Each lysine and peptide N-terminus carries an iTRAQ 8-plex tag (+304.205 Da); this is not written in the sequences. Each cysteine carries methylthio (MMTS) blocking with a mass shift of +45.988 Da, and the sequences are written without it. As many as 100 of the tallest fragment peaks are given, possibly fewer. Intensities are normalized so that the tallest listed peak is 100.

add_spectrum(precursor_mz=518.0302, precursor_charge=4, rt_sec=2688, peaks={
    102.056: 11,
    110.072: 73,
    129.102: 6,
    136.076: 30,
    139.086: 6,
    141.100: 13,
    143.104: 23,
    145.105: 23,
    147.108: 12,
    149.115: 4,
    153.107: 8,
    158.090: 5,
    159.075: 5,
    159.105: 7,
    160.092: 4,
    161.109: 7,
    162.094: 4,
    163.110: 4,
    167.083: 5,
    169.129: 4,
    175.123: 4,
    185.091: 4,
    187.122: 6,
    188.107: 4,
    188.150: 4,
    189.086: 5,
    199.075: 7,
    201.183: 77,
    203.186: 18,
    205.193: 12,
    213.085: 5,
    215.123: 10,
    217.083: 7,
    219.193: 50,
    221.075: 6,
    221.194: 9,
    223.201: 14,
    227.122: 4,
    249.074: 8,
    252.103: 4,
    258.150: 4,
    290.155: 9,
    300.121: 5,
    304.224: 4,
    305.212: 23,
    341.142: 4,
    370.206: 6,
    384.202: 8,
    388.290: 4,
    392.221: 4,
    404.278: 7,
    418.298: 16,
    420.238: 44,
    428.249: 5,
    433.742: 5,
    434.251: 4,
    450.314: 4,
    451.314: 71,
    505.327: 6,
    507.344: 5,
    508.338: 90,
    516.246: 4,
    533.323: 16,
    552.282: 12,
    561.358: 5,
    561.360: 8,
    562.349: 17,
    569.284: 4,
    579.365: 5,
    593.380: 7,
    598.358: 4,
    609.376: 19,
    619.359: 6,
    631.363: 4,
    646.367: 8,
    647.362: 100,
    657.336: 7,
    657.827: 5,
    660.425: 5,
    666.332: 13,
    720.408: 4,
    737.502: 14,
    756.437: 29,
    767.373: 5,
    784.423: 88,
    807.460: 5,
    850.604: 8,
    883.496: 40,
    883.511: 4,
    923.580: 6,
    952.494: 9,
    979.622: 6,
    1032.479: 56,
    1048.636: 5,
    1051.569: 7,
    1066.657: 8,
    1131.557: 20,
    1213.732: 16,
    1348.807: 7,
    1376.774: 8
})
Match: DLNHVCVISETGK (confidence 0.99)
PTMs: only the fixed ones
Formula: C74[13C]14H149N23[15N]2O27S2
Monoisotopic mass: 2068.0907 Da
Error: +0.5 ppm
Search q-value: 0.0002
From protein: Hypoxanthine-guanine phosphoribosyltransferase (HPRT1, P00492)
Residues: 201-213
Measured neutral mass: 2068.092 Da
Peaks accounted for:
647.36  b3
508.34  y2
784.42  b4
110.07  H immonium
451.31  y1
1032.48  b6
420.24  b1
883.50  b5
305.21  cleaved tag
1131.56  b7
609.38  y3
533.32  b2
666.33  b9++
102.06  E immonium
384.20  b4-NH3++
657.34  b9-H2O++
505.33  a2
433.74  b5-NH3++
159.08  int(TG)
657.83  b9-NH3++
807.46  y5-H2O
720.41  y4-H2O

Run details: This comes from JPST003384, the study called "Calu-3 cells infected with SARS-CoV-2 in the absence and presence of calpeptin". The specimen is from Homo sapiens. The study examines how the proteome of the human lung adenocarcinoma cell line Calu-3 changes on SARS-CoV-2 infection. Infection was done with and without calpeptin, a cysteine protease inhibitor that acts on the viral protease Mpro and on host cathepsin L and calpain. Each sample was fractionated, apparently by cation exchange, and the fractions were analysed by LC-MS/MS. The sample: strain: Calu-3; material: cells. Proteolytic enzyme: trypsin. The peptides were measured on TripleTOF 5600.